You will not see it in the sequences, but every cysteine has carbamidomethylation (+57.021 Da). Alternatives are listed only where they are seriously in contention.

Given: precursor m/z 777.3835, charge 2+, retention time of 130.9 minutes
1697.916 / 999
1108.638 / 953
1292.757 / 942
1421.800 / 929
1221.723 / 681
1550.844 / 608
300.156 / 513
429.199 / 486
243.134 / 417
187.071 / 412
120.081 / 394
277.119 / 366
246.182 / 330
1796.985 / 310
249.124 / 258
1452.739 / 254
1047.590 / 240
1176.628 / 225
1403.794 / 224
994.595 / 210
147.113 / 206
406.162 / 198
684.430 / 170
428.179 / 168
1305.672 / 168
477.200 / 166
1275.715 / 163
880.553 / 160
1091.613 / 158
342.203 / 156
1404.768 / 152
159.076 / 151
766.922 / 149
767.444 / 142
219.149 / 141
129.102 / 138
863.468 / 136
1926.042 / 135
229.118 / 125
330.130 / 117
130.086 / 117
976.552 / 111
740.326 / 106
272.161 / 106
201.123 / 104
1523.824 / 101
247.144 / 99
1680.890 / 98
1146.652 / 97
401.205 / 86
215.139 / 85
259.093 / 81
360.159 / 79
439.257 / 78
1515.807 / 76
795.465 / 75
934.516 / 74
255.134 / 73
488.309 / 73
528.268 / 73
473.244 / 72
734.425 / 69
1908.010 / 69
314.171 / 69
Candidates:
#1 LVEMVEIPTNDFF (confidence 0.50)
#2 something else (confidence 0.50)
Observed mass: 1552.752 Da
Fragment matches:
y3 428.179
y6 740.326
b3 342.203
b4 473.244
imm. F 120.081

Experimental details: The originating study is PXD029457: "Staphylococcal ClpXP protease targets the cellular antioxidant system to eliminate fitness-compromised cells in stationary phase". Organism: Staphylococcus aureus. Proteins were digested with trypsin. The experiment used Orbitrap Fusion Lumos as its mass spectrometer.